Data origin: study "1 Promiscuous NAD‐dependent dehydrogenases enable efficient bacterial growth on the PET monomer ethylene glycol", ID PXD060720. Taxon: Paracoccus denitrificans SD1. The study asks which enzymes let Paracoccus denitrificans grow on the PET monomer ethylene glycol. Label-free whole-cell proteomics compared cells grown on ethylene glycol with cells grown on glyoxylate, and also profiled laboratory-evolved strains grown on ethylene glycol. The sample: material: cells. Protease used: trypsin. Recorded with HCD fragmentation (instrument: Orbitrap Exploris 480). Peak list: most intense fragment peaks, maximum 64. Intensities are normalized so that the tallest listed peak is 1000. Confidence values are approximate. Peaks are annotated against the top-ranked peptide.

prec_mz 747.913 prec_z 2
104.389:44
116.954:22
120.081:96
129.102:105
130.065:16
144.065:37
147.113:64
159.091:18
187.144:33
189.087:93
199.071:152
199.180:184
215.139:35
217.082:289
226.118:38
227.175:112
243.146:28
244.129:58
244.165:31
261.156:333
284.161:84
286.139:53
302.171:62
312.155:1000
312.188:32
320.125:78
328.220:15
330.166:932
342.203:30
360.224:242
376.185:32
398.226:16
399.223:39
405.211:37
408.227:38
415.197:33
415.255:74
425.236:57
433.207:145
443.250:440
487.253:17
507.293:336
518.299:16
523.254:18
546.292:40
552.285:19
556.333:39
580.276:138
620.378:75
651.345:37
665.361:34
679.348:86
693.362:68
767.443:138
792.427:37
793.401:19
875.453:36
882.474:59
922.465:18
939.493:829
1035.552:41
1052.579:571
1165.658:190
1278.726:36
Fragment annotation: 147.113 y1 | 261.156 y2 | 360.224 y3 | 507.293 y4 | 620.378 y5 | 767.443 y6 | 882.474 y7 | 939.493 y8 | 1052.579 y9 | 1165.658 y10 | 217.082 b2 | 330.166 b3 | 443.250 b4 | 556.333 b5 | 875.453 b8 | 129.102 y1-18 | 243.146 y2-18 | 244.129 y2-17 | 922.465 y8-17 | 1035.552 y9-17 | 199.071 b2-18 | 312.155 b3-18 | 425.236 b4-18 | 189.087 a2 | 302.171 a3 | 415.255 a4 | 187.144 int. TL-28 | 199.180 int. LL-28 | 215.139 int. TL | 227.175 int. LL | 286.139 int. IGD | 320.125 int. GDF | 376.185 int. DFL | 399.223 int. LIGD | 408.227 int. FLF | 433.207 int. IGDF | 523.254 int. DFLF | 120.081 imm. F
Likeliest peptide: DTLLIGDFLFVNK
Posterior probability: 99%
Competing matches: nothing close
Bonds covered: 11 of 12
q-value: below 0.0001
Protein's organism: Paracoccus denitrificans
Measured neutral mass: 1493.811 Da